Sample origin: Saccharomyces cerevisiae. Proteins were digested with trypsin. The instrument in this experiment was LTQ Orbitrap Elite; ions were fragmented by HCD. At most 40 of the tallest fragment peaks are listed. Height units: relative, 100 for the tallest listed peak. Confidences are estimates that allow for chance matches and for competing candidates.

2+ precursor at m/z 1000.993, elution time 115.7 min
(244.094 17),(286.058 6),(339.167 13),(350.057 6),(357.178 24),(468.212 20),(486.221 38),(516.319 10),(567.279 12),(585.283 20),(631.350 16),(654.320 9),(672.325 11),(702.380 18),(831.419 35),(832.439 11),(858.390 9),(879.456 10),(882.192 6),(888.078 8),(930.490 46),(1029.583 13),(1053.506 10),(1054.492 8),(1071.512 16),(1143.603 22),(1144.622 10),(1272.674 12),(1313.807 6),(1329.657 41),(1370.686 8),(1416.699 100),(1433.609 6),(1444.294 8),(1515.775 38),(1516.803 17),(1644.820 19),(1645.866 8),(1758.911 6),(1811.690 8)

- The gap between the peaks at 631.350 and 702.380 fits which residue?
  Observed difference: 71.030. Matching residue: alanine (A). Residue mass: 71.037.

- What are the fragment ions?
  1416.699 -> y12 | 930.490 -> y7 | 1329.657 -> y11 | 1515.775 -> y13 | 486.221 -> b4 | 831.419 -> y6 | 357.178 -> b3 | 1143.603 -> y9 | 585.283 -> b5 | 468.212 -> b4-H2O | 1644.820 -> y14 | 702.380 -> y5 | 244.094 -> b2 | 1071.512 -> b10 | 631.350 -> y4 | 339.167 -> b3-H2O | 567.279 -> b5-H2O | 672.325 -> b6 | 879.456 -> y15++ | 516.319 -> y3 | 654.320 -> b6-H2O | 858.390 -> b8

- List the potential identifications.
  * ENLEVSGENVVEADLK[+100.0160]R	99%

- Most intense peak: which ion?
  You are looking at y12 at m/z 1416.699, which corresponds to the last 12 residues (SGENVVEADLKR), charge 1+.

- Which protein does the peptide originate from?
  Cytochrome b-c1 complex subunit 2, mitochondrial (QCR2, P07257), residues 183 to 199.

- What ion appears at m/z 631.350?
  Assignment for m/z 631.350: y4, i.e. the last 4 residues (DLKR), charge 1+.